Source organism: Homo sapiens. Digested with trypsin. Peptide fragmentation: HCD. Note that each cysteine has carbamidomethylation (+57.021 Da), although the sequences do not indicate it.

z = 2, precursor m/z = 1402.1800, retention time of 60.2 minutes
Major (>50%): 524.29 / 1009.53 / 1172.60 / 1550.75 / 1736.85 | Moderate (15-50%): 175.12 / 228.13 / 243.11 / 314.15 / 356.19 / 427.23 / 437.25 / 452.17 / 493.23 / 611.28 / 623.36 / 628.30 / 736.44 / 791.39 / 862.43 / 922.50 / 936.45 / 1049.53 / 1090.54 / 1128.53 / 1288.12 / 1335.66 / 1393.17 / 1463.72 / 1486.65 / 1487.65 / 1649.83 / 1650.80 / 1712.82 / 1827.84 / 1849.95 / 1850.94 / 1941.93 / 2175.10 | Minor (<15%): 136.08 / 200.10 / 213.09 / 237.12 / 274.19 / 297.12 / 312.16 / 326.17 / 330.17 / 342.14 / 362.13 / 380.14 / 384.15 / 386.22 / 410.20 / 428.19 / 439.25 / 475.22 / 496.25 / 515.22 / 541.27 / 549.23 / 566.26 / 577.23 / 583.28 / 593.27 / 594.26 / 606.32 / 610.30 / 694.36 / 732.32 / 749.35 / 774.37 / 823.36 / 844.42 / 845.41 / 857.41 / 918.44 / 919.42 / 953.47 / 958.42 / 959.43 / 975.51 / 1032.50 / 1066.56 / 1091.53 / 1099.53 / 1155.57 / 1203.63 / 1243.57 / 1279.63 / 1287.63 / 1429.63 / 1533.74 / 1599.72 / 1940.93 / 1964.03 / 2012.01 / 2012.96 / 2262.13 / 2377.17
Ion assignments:
| m/z | ion |
|---|---|
| 175.12 | y1 |
| 274.19 | y2 |
| 437.25 | y3 |
| 524.29 | y4 |
| 623.36 | y5 |
| 736.44 | y6 |
| 922.50 | y8 |
| 1009.53 | y9 |
| 1172.60 | y10 |
| 1335.66 | y11 |
| 1463.72 | y12 |
| 1550.75 | y13 |
| 1649.83 | y14 |
| 1736.85 | y15 |
| 1849.95 | y16 |
| 2175.10 | y19 |
| 2262.13 | y20 |
| 228.13 | b2 |
| 356.19 | b3 |
| 427.23 | b4 |
| 541.27 | b5 |
| 628.30 | b6 |
| 953.47 | b9 |
| 1066.56 | b10 |
| 1155.57 | y10-NH3 |
| 1279.63 | y23-NH3++ |
| 410.20 | b4-NH3 |
| 610.30 | b6-H2O |
| 611.28 | b6-NH3 |
| 823.36 | b8-NH3 |
| 936.45 | b9-NH3 |
| 1049.53 | b10-NH3 |
| 200.10 | int QA |
| 213.09 | int PD |
| 243.11 | int NQ |
| 314.15 | int NQA |
| 326.17 | int PDL |
| 428.19 | int NQAN |
| 439.25 | int PDLL |
| 136.08 | imm. Y |
| 1850.94 | y16 isotope |
Suggested sequence: INQANSPDLLSVSQYYSGELVSYVR as its M+1 isotope [fairly confident, 90%]
Modified residues: none; Chemical formula: C124H192N32O42; Theoretical neutral mass: 2801.3872 Da; Matched intensity: 58%; Bonds covered: 20 of 24; Protein: WASH complex subunit 5 (WASHC5, Q12768); Position in protein: 600-624; Protein's organism: Homo sapiens; Residues whose order the peaks leave open: I1-N2, P7-L9, G18-E19